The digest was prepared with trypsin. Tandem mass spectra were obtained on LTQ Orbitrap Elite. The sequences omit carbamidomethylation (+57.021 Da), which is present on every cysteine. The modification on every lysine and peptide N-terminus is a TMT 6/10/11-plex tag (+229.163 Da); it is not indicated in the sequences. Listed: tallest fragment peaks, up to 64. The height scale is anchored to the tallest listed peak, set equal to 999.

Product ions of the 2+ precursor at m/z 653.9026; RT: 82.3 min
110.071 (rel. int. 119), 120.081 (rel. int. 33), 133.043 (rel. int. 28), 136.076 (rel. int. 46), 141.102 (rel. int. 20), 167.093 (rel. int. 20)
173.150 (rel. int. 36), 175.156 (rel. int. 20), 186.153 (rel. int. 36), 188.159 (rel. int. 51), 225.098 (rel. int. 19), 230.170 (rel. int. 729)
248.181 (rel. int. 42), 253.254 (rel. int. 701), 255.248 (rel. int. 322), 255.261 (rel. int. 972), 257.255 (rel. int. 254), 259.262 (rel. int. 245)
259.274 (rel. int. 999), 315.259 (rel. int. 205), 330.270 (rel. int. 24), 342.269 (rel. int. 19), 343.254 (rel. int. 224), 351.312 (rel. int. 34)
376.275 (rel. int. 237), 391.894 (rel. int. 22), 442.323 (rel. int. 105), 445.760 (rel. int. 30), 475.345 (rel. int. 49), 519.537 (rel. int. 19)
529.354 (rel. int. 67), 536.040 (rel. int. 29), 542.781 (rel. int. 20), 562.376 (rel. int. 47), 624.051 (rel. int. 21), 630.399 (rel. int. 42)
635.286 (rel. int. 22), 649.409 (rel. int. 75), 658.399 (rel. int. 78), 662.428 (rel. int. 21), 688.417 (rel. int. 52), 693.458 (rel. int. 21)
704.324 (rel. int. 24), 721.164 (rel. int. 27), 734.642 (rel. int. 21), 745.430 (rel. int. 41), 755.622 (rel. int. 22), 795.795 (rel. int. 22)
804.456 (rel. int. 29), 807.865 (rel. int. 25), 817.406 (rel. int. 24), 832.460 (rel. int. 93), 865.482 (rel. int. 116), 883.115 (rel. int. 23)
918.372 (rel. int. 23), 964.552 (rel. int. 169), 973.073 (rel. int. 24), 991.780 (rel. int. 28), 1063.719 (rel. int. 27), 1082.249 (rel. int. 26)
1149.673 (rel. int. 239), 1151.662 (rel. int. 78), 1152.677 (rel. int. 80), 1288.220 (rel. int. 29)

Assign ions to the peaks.
  376.275 y1+
  475.345 y2+
  562.376 y3+
  649.409 y4+
  865.482 y6+
  964.552 y7+
  343.254 b1+
  442.323 b2+
  529.354 b3+
  658.399 b4+
  745.430 b5+
  832.460 b6+
  315.259 a1+
  630.399 a4+
  230.170 cleaved tag

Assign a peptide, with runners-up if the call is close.
IVSESSVK, probability 99%